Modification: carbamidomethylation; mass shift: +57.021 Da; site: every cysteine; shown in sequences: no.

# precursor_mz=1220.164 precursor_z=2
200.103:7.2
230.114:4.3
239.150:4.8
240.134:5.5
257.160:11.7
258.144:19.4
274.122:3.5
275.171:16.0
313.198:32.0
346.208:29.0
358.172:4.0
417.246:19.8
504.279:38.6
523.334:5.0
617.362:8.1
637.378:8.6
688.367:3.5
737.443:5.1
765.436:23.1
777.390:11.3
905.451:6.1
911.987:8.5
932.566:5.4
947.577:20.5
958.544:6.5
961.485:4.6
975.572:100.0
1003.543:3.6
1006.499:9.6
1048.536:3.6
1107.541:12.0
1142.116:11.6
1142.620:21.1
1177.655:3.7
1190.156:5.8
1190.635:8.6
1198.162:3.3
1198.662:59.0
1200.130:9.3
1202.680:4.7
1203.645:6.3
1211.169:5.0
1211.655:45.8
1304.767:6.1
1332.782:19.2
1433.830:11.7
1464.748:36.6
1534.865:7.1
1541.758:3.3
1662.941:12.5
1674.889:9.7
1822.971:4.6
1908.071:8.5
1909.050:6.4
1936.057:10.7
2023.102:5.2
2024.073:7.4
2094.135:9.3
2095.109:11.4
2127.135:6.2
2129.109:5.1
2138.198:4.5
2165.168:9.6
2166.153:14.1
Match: [Carbamyl]-LRPLNQPIPFLTTQCISAAQK
Assignment confidence: 75%
Peak annotations:
m/z 200.10: AQ internal
m/z 230.11: TQ internal
m/z 257.16: y2-H2O
m/z 258.14: y2-NH3
m/z 274.12: CI internal
m/z 275.17: y2
m/z 313.20: b2
m/z 346.21: y3
m/z 358.17: SAAQ internal
m/z 417.25: y4
m/z 504.28: y5
m/z 523.33: b4
m/z 617.36: y6
m/z 637.38: b5
m/z 688.37: PFLTTQ internal
m/z 737.44: a6
m/z 765.44: b6
m/z 777.39: y7
m/z 905.45: y8
m/z 911.99: b15++
m/z 947.58: a8
m/z 958.54: b8-NH3
m/z 975.57: b8
m/z 1006.50: y9
m/z 1107.54: y10
m/z 1142.12: y20++
m/z 1142.62: y20++ iso1
m/z 1202.68: b10-NH3
m/z 1211.17: precursor-H2O++
m/z 1211.66: precursor-NH3++
m/z 1332.78: b11
m/z 1433.83: b12
m/z 1464.75: y13
m/z 1534.87: b13
m/z 1662.94: b14
m/z 1674.89: y15
m/z 1822.97: b15
m/z 1936.06: b16
m/z 2094.14: b18
m/z 2127.14: y19
m/z 2165.17: b19
m/z 2166.15: b19 iso1

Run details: The sample derives from Nematostella vectensis. Digestion was done with trypsin. Acquisition details: instrument Q Exactive, fragmentation HCD.